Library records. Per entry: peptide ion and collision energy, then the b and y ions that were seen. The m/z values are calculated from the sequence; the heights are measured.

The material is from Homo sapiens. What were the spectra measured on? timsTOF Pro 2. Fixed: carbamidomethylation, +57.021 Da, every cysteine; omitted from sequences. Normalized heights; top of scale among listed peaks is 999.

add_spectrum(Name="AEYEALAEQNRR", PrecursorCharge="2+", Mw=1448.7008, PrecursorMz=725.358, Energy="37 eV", peakList=[(331.220, 999, "y2+"), (364.150, 763, "b3+"), (493.193, 273, "b4+"), (564.230, 942, "b5+"), (573.322, 754, "y4+"), (677.314, 519, "b6+"), (748.351, 659, "b7+"), (886.485, 236, "y7+"), (957.522, 688, "y8+"), (1275.596, 405, "b11+")])

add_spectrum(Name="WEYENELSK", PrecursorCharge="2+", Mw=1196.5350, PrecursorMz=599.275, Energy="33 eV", peakList=[(234.145, 209, "y2+"), (316.129, 167, "b2+"), (347.229, 189, "y3+"), (476.271, 170, "y4+"), (479.193, 97, "b3+"), (590.314, 189, "y5+"), (608.235, 167, "b4+"), (719.357, 365, "y6+"), (882.420, 999, "y7+"), (1011.463, 415, "y8+")])

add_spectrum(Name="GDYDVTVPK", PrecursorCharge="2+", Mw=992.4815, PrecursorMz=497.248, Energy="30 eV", peakList=[(244.166, 578, "y2+"), (444.282, 355, "y4+"), (451.146, 322, "b4+"), (543.350, 772, "y5+"), (550.214, 360, "b5+"), (651.262, 142, "b6+"), (658.377, 999, "y6+"), (821.440, 734, "y7+")])

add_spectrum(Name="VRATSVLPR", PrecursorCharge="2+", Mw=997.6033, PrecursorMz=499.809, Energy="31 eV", peakList=[(327.214, 500, "b3+"), (385.256, 837, "y3+"), (428.262, 450, "b4+"), (571.356, 295, "y5+"), (614.362, 718, "b6+"), (672.404, 746, "y6+"), (727.446, 697, "b7+"), (743.441, 415, "y7+"), (824.499, 999, "b8+")])

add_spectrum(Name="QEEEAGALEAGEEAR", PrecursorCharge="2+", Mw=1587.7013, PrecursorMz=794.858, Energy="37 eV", peakList=[(258.108, 476, "b2+"), (375.199, 410, "y3+"), (387.151, 509, "b3+"), (504.241, 364, "y4+"), (516.194, 490, "b4+"), (561.263, 886, "y5+"), (587.231, 596, "b5+"), (632.300, 999, "y6+"), (644.252, 655, "b6+"), (715.289, 370, "b7+"), (761.342, 906, "y7+"), (828.373, 800, "b8+"), (874.427, 794, "y8+"), (945.464, 681, "y9+"), (957.416, 351, "b9+"), (1002.485, 695, "y10+"), (1028.453, 437, "b10+"), (1073.522, 536, "y11+"), (1202.565, 390, "y12+"), (1331.607, 291, "y13+"), (1460.650, 390, "y14+")])

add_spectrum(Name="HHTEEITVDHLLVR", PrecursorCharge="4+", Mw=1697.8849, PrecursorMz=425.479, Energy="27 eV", peakList=[(274.187, 402, "y2+"), (275.125, 584, "b2+"), (376.173, 276, "b3+"), (376.724, 609, "y6++"), (387.271, 320, "y3+"), (426.259, 565, "y7++"), (500.355, 999, "y4+"), (505.215, 320, "b4+"), (533.324, 339, "y9++"), (634.258, 748, "b5+"), (637.414, 302, "y5+"), (747.342, 151, "b6+"), (752.441, 427, "y6+"), (851.510, 163, "y7+"), (952.557, 75, "y8+")])

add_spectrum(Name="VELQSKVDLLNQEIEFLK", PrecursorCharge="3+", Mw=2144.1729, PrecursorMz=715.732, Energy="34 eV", peakList=[(229.118, 439, "b2+"), (342.202, 597, "b3+"), (407.265, 165, "y3+"), (450.245, 676, "b8++"), (453.750, 625, "y7++"), (470.261, 453, "b4+"), (506.787, 654, "b9++"), (510.772, 668, "y8++"), (536.308, 999, "y4+"), (563.329, 769, "b10++"), (649.392, 726, "y5+"), (685.388, 539, "b6+"), (748.901, 424, "b13++"), (778.435, 395, "y6+"), (784.456, 295, "b7+"), (838.467, 633, "y14++"), (869.965, 402, "b15++"), (899.483, 439, "b8+"), (902.496, 331, "y15++"), (906.493, 381, "y7+"), (959.038, 467, "y16++"), (1012.567, 819, "b9+"), (1020.536, 862, "y8+"), (1023.560, 395, "y17++"), (1125.651, 453, "b10+"), (1133.620, 496, "y9+"), (1246.704, 791, "y10+"), (1367.753, 216, "b12+"), (1460.800, 359, "y12+"), (1496.796, 223, "b13+")])

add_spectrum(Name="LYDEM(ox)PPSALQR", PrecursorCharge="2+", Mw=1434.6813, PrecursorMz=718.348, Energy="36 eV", peakList=[(277.155, 116, "b2+"), (303.178, 141, "y2+"), (392.182, 285, "b3+"), (487.299, 64, "y4+"), (521.224, 419, "b4+"), (574.331, 111, "y5+"), (668.260, 114, "b5+"), (671.383, 99, "y6+"), (765.312, 99, "b6+"), (768.436, 999, "y7+"), (915.472, 139, "y8+"), (1044.514, 52, "y9+"), (1159.541, 154, "y10+")])

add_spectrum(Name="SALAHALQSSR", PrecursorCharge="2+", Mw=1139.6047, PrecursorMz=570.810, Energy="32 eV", peakList=[(262.151, 846, "y2+"), (477.242, 858, "y4+"), (480.257, 353, "b5+"), (551.294, 517, "b6+"), (590.326, 823, "y5+"), (661.363, 940, "y6+"), (664.378, 694, "b7+"), (798.422, 952, "y7+"), (869.459, 564, "y8+"), (982.543, 329, "y9+"), (1053.580, 999, "y10+")])